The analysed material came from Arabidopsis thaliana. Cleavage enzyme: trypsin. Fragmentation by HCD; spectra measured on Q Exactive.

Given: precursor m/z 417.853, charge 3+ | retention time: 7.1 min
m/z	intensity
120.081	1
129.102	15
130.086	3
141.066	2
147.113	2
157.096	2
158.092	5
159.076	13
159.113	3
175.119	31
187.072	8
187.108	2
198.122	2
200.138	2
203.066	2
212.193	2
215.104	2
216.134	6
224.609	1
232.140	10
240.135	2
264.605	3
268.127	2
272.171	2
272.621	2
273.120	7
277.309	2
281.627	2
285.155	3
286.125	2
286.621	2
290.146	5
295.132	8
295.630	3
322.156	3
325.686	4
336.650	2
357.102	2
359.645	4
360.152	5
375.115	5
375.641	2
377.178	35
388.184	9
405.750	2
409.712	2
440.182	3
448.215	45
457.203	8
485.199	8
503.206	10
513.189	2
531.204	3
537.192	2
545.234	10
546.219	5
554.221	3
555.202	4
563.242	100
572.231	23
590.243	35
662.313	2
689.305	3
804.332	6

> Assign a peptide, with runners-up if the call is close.
1. SKGDDSVDASDR: firm, 98%

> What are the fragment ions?
y1 175.119
y2 290.146
y3 377.178
y4 448.215
y4²⁺ 224.609
y5 563.242
y6 662.313
b2 216.134
b4 388.184
b5 503.206
b6 590.243
b6²⁺ 295.630
b7 689.305
b8 804.332
y1-NH3 158.092
y2-NH3 273.120
y3-NH3 360.152
y5-H2O 545.234
y5-NH3 546.219
b2-H2O 198.122
b5-H2O 485.199
b6-H2O 572.231
b6-H2O²⁺ 286.621
b7-NH3²⁺ 336.650
AS-H2O internal 141.066
AS internal 159.076
SV-CO internal 159.113
DA internal 187.072
SV internal 187.108
DS internal 203.066
VD internal 215.104
GDDS internal 375.115

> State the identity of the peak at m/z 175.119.
It is y1 at m/z 175.119: the last residue (R), charge 1+.

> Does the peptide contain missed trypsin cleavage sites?
The enzyme failed to cut after K2, giving a count of 1.